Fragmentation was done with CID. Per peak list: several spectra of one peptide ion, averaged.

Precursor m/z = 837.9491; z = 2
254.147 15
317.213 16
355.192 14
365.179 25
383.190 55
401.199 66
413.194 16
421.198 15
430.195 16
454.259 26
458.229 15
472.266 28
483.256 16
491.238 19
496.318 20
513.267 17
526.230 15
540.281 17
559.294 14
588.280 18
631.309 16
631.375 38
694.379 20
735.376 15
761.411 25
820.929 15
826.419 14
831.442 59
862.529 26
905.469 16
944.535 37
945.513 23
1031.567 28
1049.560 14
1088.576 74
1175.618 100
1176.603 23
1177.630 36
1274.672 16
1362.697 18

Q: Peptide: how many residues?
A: A total of 17 residues.

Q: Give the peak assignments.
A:
- 317.21: y3 +GIK
- 631.38: y6 +NLS
- 831.44: y8 +AE
- 944.54: y9 +L
- 1031.57: y10 +S
- 1088.58: y11 +G
- 1175.62: y12 +S
- 1274.67: y13 +V
- 401.20: b4
- 383.19: b4-H2O
- 826.42: b9-H2O
- 1176.60: y12 isotope

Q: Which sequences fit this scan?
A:
1. EALSVSGSLAENLSGIK (prob. 99%)